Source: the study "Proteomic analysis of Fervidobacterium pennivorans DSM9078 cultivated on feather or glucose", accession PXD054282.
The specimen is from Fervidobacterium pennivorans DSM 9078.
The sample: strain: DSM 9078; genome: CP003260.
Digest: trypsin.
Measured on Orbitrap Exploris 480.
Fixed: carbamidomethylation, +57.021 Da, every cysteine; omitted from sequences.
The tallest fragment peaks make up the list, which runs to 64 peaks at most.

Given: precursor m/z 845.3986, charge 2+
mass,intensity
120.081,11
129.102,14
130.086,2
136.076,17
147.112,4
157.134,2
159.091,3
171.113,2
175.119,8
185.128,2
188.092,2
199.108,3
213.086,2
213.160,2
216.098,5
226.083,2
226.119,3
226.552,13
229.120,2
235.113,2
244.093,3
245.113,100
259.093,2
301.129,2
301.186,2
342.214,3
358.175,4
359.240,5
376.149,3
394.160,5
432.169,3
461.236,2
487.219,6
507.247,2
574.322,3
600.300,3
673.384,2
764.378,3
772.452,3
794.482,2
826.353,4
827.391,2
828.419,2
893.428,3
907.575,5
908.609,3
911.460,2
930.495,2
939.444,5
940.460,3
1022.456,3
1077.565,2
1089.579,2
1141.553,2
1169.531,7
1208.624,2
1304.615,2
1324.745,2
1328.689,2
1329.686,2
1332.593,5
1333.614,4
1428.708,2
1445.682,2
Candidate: YTEIKEEEFYIPE
Conf.: very strong, 99%
Calculated monoisotopic mass: 1688.7821 Da
Precursor mass error: +0.3 ppm
Intensity explained: 49%
From protein: Flavin-dependent thymidylate synthase (thyX, H9UE68)
Position in protein: 109-121
Taxon: Fervidobacterium pennivorans
Peptide ends: one end was not made by the enzyme
Stretches of unproven order: Y1-E3, K5-E6, P12-E13
Peaks accounted for:
- y2, 245.113
- b3, 394.160
- b4, 507.247
- b6, 764.378
- b7, 893.428
- b8, 1022.456
- b9, 1169.531
- b10, 1332.593
- b11, 1445.682
- b3-H2O, 376.149
- EE internal, 259.093
- immonium F, 120.081
- immonium Y, 136.076